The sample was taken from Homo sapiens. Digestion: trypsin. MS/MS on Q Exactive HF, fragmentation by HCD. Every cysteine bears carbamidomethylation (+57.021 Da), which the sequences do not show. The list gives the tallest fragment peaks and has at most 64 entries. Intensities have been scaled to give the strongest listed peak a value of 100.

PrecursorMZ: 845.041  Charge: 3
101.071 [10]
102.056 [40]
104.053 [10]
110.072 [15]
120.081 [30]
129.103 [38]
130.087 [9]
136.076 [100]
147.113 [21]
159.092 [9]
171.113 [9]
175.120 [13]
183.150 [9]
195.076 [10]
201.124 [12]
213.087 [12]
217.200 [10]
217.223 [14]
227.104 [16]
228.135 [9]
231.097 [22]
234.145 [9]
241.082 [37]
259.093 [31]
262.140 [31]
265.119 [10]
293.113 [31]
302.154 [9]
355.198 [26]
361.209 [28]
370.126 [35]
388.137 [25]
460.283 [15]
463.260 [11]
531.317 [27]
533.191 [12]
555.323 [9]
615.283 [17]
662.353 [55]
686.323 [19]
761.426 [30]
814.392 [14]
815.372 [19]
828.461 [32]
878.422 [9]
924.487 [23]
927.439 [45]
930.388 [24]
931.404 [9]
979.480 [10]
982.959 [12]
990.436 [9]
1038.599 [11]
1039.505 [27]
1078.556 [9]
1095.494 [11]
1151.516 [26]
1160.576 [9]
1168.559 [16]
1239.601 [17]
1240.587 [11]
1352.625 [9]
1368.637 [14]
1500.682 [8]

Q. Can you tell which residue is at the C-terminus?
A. The residue is lysine (K).

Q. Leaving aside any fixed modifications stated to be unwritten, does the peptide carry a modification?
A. No, none.

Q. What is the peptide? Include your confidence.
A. EEEYEPEKMEAEDYVMAVVDK, very strong, 99%

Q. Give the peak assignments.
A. 136.076 imm(Y); 662.353 y6; 927.439 y16(2+); 102.056 a1; 129.103 y1-H2O; 241.082 b2-H2O; 370.126 b3-H2O; 293.113 int. EY; 259.093 b2; 262.140 y2; 761.426 y7; 361.209 y3; 531.317 y5; 355.198 int. PEK; 388.137 b3; 924.487 y8; 231.097 a2; 147.113 y1; 686.323 int. PEKMEA; 615.283 int. PEKME; 1239.601 y11; 227.104 int. EP; 1168.559 y10; 1368.637 y12; 814.392 y14(2+); 533.191 b4-H2O; 982.959 y17-H2O(2+); 265.119 int. EY-CO; 104.053 imm(M); 130.087 y1-NH3; 171.113 int. AV; 302.154 int. VMA
Probable second peptide in the scan: KGPLVFGEPIAASLGTDGTHYWSK, 3+, precursor 844.44. Ions: 234.145 y2; 828.461 b8; 878.422 y7; 1038.599 b10; 1151.516 y10